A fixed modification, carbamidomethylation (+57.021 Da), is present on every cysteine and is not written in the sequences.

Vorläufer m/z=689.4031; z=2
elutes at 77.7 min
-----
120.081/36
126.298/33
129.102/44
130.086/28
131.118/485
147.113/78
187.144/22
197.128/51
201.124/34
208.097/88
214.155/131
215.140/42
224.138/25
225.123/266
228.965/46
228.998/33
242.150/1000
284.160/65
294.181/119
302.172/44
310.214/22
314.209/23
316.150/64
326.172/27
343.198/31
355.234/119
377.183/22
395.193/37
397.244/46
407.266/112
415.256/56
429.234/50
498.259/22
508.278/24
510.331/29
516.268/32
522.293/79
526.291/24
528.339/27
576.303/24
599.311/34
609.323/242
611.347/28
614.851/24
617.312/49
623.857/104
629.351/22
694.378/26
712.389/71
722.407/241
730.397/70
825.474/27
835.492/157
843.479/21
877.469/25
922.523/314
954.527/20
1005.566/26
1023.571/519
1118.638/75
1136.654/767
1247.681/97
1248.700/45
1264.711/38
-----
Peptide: IQLTSLLSDLFK
Reliability: very strong
Modifications: none; Calculated monoisotopic mass: 1376.7915 Da; Error: +0.1 ppm; Explained intensity: 78%; Bond coverage: 11 of 11; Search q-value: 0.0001; Precursor neutral mass: 1376.792 Da
Peak labels:
-----
120.081/36 [imm. F]
126.298/33 [unassigned]
129.102/44 [y1-H2O]
130.086/28 [y1-NH3]
131.118/485 [unassigned]
147.113/78 [y1]
187.144/22 [LT-CO internal]
197.128/51 [LT-H2O internal]
201.124/34 [SL internal]
208.097/88 [unassigned]
214.155/131 [a2]
215.140/42 [LT internal]
224.138/25 [b2-H2O]
225.123/266 [b2-NH3]
228.965/46 [unassigned]
228.998/33 [unassigned]
242.150/1000 [b2]
284.160/65 [LTS-H2O internal]
294.181/119 [y2]
302.172/44 [LTS internal]
310.214/22 [unassigned]
314.209/23 [SLL internal]
316.150/64 [LSD internal]
326.172/27 [unassigned]
343.198/31 [QLT internal]
355.234/119 [b3]
377.183/22 [unassigned]
395.193/37 [unassigned]
397.244/46 [unassigned]
407.266/112 [y3]
415.256/56 [LTSL internal]
429.234/50 [LLSD internal]
498.259/22 [unassigned]
508.278/24 [unassigned]
510.331/29 [unassigned]
516.268/32 [unassigned]
522.293/79 [y4]
526.291/24 [b5-NH3]
528.339/27 [unassigned]
576.303/24 [unassigned]
599.311/34 [unassigned]
609.323/242 [y5]
611.347/28 [unassigned]
614.851/24 [unassigned]
617.312/49 [unassigned]
623.857/104 [y11-H2O++]
629.351/22 [unassigned]
694.378/26 [unassigned]
712.389/71 [unassigned]
722.407/241 [y6]
730.397/70 [unassigned]
825.474/27 [unassigned]
835.492/157 [y7]
843.479/21 [unassigned]
877.469/25 [unassigned]
922.523/314 [y8]
954.527/20 [unassigned]
1005.566/26 [y9-H2O]
1023.571/519 [y9]
1118.638/75 [y10-H2O]
1136.654/767 [y10]
1247.681/97 [y11-NH3]
1248.700/45 [unassigned]
1264.711/38 [y11]
-----

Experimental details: The sample: organism: Metallosphaera javensis; material: whole cells; treatment: none (host monoculture). Digestion was done with trypsin. MS instrument: Orbitrap Exploris 480 | fragmentation: HCD.